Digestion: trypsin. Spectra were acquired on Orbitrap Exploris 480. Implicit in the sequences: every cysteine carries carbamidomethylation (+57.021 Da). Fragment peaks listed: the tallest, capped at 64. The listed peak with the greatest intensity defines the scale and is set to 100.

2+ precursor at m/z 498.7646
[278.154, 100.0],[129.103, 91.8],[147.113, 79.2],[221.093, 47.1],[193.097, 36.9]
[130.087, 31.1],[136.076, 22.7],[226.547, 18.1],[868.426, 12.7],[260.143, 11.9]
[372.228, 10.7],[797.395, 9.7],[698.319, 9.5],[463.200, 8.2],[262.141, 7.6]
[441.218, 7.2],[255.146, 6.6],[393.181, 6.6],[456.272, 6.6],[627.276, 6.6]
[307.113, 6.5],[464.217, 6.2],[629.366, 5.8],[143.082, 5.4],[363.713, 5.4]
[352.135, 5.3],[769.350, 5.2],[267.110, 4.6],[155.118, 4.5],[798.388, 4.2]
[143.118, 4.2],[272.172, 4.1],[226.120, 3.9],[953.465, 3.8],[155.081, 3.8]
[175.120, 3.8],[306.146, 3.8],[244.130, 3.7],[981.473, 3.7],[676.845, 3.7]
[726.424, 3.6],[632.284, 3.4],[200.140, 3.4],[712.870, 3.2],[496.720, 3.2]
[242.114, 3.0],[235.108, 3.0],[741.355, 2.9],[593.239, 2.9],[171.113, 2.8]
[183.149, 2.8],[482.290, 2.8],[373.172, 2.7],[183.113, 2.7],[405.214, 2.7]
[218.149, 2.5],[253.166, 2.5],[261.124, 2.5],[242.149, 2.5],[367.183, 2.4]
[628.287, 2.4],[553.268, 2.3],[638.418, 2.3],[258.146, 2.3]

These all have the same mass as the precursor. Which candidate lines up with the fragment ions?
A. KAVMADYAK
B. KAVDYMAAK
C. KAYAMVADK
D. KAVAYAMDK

Select D (KAVAYAMDK).

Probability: 0.99
Assignments:
- y1-18, 129.103
- y1, 147.113
- y1-17, 130.087
- Y immonium, 136.076
- y8, 868.426
- y7, 797.395
- y6, 698.319
- y2, 262.141
- y3, 393.181
- y5, 627.276
- y4, 464.217
- int. AYA, 306.146
- y2-18, 244.130
- b2, 200.140
- b2-17, 183.113
- int. AVAY, 405.214
- int. AVA, 242.149